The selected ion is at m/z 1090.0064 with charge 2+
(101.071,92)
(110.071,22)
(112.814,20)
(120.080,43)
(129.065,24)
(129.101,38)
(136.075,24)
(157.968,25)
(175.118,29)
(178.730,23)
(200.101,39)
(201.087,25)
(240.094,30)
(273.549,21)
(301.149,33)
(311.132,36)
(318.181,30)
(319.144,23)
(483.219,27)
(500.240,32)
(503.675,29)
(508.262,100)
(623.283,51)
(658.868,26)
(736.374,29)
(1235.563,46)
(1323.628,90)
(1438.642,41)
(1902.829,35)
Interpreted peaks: 101.071: Q immonium, 120.080: F immonium, 175.118: y1, 301.149: b3, 483.219: b5-NH3, 500.240: b5, 508.262: y3, 623.283: y4, 736.374: y5, 1235.563: y9
First choice: TAQQAEIDSPC[Carbamidomethyl]ELIDFWR (0.90)
Modifications: carbamidomethylation on C11
Error: -3.2 ppm
From protein: L-glutamate gamma-semialdehyde dehydrogenase (SCO5520, Q8CJR1)
Protein's organism: Streptomyces coelicolor
Measured neutral mass: 2177.998 Da

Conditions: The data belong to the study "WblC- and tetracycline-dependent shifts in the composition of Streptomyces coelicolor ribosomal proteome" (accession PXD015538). Sample source (organism): Streptomyces coelicolor A3(2). Protease used: trypsin. Instrument used: Q Exactive. Fragmentation used: HCD.